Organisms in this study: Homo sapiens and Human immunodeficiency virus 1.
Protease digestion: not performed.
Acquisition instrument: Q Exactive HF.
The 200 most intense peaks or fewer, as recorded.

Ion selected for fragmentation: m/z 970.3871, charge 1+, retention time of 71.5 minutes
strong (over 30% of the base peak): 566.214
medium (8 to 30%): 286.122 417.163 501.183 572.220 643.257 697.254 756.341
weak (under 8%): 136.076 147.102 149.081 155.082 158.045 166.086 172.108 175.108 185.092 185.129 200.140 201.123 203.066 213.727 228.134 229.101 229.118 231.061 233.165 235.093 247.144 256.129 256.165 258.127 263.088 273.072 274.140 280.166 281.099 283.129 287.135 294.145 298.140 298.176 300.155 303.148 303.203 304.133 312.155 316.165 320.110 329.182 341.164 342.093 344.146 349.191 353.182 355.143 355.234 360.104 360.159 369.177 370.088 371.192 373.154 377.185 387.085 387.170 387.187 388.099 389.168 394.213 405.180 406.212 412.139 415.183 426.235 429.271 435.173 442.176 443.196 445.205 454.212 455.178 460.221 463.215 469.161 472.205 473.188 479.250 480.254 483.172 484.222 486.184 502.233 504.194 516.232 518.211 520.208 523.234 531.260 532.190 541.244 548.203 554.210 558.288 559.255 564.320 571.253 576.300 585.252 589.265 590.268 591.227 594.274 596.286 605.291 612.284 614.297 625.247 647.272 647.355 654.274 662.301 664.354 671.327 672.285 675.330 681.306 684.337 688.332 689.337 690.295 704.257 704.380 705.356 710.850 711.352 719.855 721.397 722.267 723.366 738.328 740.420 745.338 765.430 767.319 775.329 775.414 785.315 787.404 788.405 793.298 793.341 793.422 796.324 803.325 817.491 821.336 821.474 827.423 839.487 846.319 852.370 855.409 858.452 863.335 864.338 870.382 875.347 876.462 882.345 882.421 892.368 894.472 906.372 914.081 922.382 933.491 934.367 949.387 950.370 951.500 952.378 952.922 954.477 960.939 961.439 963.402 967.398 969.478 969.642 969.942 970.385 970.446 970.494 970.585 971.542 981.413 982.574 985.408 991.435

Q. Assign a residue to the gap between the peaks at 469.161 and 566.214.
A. gap=97.053; residue=proline (P); residue mass=97.053

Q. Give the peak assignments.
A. 155.082 = internal-PG, 229.101 = internal-MP, 263.088 = y2-H2O, 274.140 = b3, 281.099 = y2, 286.122 = internal-MPG, 320.110 = internal-GMM, 377.185 = a4, 387.170 = b4-H2O, 405.180 = b4, 412.139 = y3, 417.163 = internal-MPGM, 469.161 = y4, 484.222 = b5-H2O, 502.233 = b5, 531.260 = a6, 541.244 = b6-H2O, 559.255 = b6, 566.214 = y5, 662.301 = a7, 672.285 = b7-H2O, 690.295 = b7, 697.254 = y6, 793.341 = a8, 796.324 = y7, 803.325 = b8-H2O, 821.336 = b8, 952.378 = p-H2O, 970.385 = p

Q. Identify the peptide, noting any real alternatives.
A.
  SSVMPGMMM [confident]

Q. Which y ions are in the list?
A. y2, y3, y4, y5, y6 and y7.

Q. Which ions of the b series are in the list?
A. b3, b4, b5, b6, b7 and b8.

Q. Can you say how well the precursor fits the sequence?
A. Theory gives m/z 970.3865; the error is then +0.6 ppm.